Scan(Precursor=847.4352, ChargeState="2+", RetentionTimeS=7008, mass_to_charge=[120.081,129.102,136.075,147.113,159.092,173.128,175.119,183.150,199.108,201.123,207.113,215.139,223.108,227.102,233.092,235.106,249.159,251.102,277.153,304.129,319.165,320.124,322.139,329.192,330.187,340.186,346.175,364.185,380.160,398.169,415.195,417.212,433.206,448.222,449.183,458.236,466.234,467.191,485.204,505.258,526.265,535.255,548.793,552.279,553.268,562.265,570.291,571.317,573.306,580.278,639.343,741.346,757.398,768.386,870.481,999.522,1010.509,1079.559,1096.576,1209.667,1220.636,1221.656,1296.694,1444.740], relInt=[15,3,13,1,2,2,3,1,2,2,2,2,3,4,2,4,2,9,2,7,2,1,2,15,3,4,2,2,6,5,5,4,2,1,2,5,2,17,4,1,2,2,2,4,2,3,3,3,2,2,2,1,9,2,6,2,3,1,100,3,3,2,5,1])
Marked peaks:
* 1096.576 = y9
* 467.191 = b4-H2O
* 329.192 = y3
* 120.081 = imm(F)
* 136.075 = imm(Y)
* 757.398 = y6
* 251.102 = b2
* 304.129 = int. SFS-H2O
* 870.481 = y7
* 380.160 = b3-H2O
* 398.169 = b3
* 1296.694 = y11
* 458.236 = y4
* 227.102 = int. PE
* 340.186 = int. IPE
* 235.106 = int. SF
* 485.204 = b4
* 571.317 = y5
* 1209.667 = y10
* 175.119 = y1
* 223.108 = a2
* 233.092 = b2-H2O
* 580.278 = b5-H2O
* 999.522 = y8
* 201.123 = int. SI
* 526.265 = int. PEIW
* 548.793 = y9 2+
* 159.092 = imm(W)
* 768.386 = int. PEIWIE
* 207.113 = int. SF-CO
* 173.128 = int. SI-CO
* 199.108 = int. PE-CO
* 322.139 = int. SFS
* 1079.559 = y9-NH3
Suggested sequence: YSFSIPEIWIEPGR (firm)
Molecular formula: C81H116N18O22; Theoretical neutral mass: 1692.8512 Da; Bonds covered: 11 of 13; Observed mass: 1692.856 Da

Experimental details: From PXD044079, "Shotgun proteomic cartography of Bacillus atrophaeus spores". The sample derives from Bacillus atrophaeus ATCC 9372. The proteins had been digested by trypsin. What were the spectra measured on? Q Exactive HF.